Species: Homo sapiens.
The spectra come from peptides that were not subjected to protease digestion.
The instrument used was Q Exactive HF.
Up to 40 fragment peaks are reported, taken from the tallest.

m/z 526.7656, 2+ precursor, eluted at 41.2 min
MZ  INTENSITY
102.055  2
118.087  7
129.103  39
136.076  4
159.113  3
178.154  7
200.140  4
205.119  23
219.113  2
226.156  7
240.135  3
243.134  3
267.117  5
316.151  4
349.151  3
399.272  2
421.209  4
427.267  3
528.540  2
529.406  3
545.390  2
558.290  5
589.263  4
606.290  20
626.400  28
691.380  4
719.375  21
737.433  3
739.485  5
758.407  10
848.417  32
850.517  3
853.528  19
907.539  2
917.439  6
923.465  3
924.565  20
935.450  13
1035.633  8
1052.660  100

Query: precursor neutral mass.
Mass (neutral) 1051.517 Da, computed as (m/z − 1.00728) × 2.

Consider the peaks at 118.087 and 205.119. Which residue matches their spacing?
Difference 87.032, in line with serine (S) (residue mass 87.032).

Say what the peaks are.
118.087 (y1 +V), 205.119 (y2 +S), 421.209 (b3 +KEY), 606.290 (b5 +GQ), 719.375 (b6 +I), 848.417 (b7 +E), 935.450 (b8 +S), 316.151 (y3-H2O), 240.135 (b2-H2O), 589.263 (b5-NH3), 917.439 (b8-H2O), 691.380 (a6), 349.151 (YGQ internal), 102.055 (imm. E), 136.076 (imm. Y)

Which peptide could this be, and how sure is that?
KEYGQIESV, firm, 99%

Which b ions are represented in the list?
b3, b5, b6, b7 and b8.

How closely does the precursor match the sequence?
Error in ppm: -1.8 (calculated m/z 526.7666).